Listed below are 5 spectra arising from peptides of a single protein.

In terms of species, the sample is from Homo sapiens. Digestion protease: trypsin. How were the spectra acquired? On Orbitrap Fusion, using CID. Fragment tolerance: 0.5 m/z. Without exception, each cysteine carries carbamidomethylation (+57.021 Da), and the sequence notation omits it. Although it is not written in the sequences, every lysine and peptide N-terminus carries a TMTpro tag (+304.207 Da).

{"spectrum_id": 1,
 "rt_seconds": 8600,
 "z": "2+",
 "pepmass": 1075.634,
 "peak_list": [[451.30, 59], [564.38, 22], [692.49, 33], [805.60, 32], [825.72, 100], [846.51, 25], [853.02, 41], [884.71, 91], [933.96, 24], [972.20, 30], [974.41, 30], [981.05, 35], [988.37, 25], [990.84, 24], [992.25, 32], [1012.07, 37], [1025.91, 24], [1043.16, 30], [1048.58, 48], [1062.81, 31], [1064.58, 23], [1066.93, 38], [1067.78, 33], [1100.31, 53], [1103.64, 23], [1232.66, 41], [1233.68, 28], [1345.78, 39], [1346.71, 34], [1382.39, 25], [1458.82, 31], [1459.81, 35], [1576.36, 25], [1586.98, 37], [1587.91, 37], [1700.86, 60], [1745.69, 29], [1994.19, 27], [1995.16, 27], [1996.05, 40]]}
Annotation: 451.30 -> y1+ | 1232.66 -> b8+ | 1345.78 -> b9+ | 1066.93 -> precursor-H2O++ | 1587.91 -> b11+ M+1 | 1586.98 -> b11+ | 1459.81 -> b10+ M+1 | 1346.71 -> b9+ M+1 | 692.49 -> y3+ | 805.60 -> y4+ | 1458.82 -> b10+ | 1233.68 -> b8+ M+1 | 846.51 -> b5+ | 1103.64 -> b7+ | 564.38 -> y2+
First choice: NINSLQEELLQLK, 99%

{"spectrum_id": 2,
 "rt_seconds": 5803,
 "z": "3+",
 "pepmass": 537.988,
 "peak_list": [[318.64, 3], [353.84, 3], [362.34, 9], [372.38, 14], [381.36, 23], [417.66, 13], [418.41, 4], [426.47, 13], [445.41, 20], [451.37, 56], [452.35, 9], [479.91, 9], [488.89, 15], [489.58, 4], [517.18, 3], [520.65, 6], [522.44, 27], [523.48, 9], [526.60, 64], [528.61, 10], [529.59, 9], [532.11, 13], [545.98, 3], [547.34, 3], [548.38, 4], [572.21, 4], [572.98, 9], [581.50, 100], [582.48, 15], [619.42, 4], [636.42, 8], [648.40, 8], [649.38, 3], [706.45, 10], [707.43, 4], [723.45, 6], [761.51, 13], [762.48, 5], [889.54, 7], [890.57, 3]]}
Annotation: 581.50 -> b8++ | 451.37 -> y1+ | 522.44 -> y2+ | 381.36 -> b4++ | 445.41 -> b5++ | 488.89 -> b6++ | 372.38 -> b4-H2O++ | 426.47 -> y5++ | 761.51 -> b4+ | 532.11 -> precursor-H2O+++ | 706.45 -> y4-NH3+ | 452.35 -> y1+ M+1 | 362.34 -> y4++ | 523.48 -> y2+ M+1 | 479.91 -> b6-H2O++ | 636.42 -> y3+ | 648.40 -> b3+ | 889.54 -> b5+ | 723.45 -> y4+ | 762.48 -> b4+ M+1 | 619.42 -> y3-NH3+ | 707.43 -> y4-NH3+ M+1 | 418.41 -> b1+ | 545.98 -> b7++ | 649.38 -> b3+ M+1 | 547.34 -> b2+ | 890.57 -> b5+ M+1
First choice: IETLQSNAK, 99%

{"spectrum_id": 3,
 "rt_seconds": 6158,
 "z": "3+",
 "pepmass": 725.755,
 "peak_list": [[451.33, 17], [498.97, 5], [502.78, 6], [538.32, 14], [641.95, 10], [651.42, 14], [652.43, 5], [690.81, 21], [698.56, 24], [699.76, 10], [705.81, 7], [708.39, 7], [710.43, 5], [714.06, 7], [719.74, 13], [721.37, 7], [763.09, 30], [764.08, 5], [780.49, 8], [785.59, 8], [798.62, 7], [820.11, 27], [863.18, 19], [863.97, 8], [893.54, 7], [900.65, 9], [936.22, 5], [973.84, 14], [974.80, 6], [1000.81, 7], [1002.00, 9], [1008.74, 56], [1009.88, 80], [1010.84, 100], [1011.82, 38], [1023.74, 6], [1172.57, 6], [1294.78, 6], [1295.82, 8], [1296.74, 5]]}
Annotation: 763.09 -> b8++ | 698.56 -> b7++ | 863.18 -> b10++ | 451.33 -> y1+ | 651.42 -> y3+ | 641.95 -> b6++ | 900.65 -> y10++ | 780.49 -> y4+ | 785.59 -> y8++ | 798.62 -> b9++ | 893.54 -> y5+ | 721.37 -> b4+ | 502.78 -> y6-H2O++ | 652.43 -> y3+ M+1
First choice: AMVDKELEAEK, 99%

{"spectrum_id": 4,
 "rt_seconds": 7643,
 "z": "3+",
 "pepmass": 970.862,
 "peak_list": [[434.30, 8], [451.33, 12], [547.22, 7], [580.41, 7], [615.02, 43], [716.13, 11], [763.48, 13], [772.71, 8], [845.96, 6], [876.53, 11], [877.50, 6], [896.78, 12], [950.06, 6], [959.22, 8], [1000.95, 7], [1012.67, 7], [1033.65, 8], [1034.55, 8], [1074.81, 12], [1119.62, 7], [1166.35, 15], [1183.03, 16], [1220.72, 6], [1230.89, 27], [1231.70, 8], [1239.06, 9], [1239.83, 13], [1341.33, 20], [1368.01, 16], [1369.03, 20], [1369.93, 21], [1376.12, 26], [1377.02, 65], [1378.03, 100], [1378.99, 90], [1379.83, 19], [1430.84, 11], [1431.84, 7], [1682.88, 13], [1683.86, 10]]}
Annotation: 615.02 -> y5++ | 1230.89 -> b16++ | 1183.03 -> y15++ | 1166.35 -> b15++ | 763.48 -> b4+ | 1682.88 -> b12+ | 896.78 -> y10++ | 1074.81 -> y13++ | 451.33 -> y1+ | 716.13 -> y7++ | 876.53 -> b5+ | 1430.84 -> y7+ | 1683.86 -> b12+ M+1 | 1239.06 -> y16++ | 434.30 -> b1+ | 772.71 -> y8++ | 1012.67 -> y3+ | 1119.62 -> b7+ | 1431.84 -> y7+ M+1 | 580.41 -> y2+ | 845.96 -> y9++ | 877.50 -> b5+ M+1 | 950.06 -> b14++ | 1220.72 -> b8+
First choice: EISELNETFLSDSEKEK, 99%

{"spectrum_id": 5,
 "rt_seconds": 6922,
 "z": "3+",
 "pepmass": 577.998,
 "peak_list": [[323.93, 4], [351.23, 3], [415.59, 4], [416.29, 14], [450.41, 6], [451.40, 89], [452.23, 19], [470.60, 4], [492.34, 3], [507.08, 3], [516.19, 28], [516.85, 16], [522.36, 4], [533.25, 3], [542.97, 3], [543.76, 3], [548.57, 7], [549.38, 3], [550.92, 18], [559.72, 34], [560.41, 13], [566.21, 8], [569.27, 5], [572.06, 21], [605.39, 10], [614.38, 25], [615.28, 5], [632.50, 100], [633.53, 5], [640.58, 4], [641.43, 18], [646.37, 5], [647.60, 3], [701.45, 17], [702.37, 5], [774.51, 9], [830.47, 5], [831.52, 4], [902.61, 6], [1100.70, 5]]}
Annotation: 632.50 -> b9-H2O++ | 451.40 -> y1+ or y5++ | 559.72 -> b8++ | 516.19 -> b7++ | 614.38 -> y2+ | 572.06 -> precursor-H2O+++ | 641.43 -> b9++ | 550.92 -> b8-H2O++ | 701.45 -> y3+ | 416.29 -> b5++ | 774.51 -> b4+ | 902.61 -> b6+ | 830.47 -> y4+ | 646.37 -> b3+ | 702.37 -> y3+ M+1 | 1100.70 -> b8-H2O+ | 615.28 -> y2+ M+1 | 543.76 -> y7++ | 351.23 -> y3++ | 533.25 -> b2+
First choice: DLIQGAESYK, 99%

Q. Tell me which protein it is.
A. GRIP and coiled-coil domain-containing protein 2 (GCC2, Q8IWJ2).